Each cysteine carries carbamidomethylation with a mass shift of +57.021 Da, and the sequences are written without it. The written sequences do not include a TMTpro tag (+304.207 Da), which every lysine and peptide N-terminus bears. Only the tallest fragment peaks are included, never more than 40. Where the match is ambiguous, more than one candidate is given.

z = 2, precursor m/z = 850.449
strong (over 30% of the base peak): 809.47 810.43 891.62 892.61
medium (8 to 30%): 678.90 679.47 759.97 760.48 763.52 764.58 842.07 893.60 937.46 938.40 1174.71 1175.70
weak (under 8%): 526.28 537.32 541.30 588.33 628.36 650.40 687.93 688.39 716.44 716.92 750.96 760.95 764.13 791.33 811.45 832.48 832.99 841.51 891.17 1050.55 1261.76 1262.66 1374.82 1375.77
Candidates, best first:
- TMLLQPGESLGSY - 99%
PTMs: only the fixed ones
Formula: C69[13C]7H123N15[15N]2O24S
Share of listed intensity explained: 70%
Bonds covered: 7 of 12
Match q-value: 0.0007
Order not shown by the fragments: T1-M2, P6-E8, G11-Y13
Assignments:
526.28 → y5
537.32 → b2
650.40 → b3
763.52 → b4
791.33 → y8-18
809.47 → y8
810.43 → y8 M+1
841.51 → precursor-18^2
891.62 → b5
892.61 → b5 M+1
937.46 → y9
1050.55 → y10
1174.71 → b8
1261.76 → b9
1262.66 → b9 M+1
1374.82 → b10
1375.77 → b10 M+1

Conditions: Sample organism: Macaca mulatta. Recorded for this sample: run type: fraction series; material: seminal fluid; mixed conditions: pre-THC, moderate THC, heavy THC and post-discontinuation samples plus pooled reference. The enzyme used for digestion was trypsin. Data acquired on Orbitrap Fusion. MS2 resolution: low (0.5 m/z tolerance).